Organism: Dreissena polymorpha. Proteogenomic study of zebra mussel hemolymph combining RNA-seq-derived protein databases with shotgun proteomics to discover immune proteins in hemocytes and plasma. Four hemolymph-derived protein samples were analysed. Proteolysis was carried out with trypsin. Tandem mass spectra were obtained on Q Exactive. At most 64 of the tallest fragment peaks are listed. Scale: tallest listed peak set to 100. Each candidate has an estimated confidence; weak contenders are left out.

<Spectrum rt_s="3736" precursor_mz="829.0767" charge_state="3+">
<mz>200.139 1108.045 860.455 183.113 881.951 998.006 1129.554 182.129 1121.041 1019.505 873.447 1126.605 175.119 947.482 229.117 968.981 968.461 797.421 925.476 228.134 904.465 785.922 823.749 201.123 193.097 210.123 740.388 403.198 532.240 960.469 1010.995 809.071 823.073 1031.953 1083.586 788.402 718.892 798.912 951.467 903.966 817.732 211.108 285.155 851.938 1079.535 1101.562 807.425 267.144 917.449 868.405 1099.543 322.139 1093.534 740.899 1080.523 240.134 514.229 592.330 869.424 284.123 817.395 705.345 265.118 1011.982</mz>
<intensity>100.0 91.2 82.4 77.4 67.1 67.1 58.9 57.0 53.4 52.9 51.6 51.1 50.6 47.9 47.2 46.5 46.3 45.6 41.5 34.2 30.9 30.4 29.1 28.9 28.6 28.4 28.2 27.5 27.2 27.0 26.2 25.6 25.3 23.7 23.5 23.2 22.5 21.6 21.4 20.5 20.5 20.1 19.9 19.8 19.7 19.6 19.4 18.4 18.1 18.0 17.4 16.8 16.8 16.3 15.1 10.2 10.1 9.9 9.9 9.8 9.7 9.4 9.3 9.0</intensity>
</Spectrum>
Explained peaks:
y1 175.119
y4 592.330
y12(2+) 740.388
y15(2+) 881.951
y16(2+) 925.476
y17(2+) 968.981
y18(2+) 1019.505
y20(2+) 1129.554
b2 228.134
b3 285.155
y15-NH3(2+) 873.447
y17-NH3(2+) 960.469
y18-NH3(2+) 1010.995
y20-NH3(2+) 1121.041
b2-H2O 210.123
b2-NH3 211.108
b3-H2O 267.144
b5-NH3 532.240
b19-H2O(2+) 1011.982
a2 200.139
precursor-H2O(3+) 823.073
internal-PGE 284.123
internal-GYT 322.139
Call: QVGYTSSPGEGGIVNFK[Carbamyl]EFNRR
Estimated confidence: speculative
Competing matches: none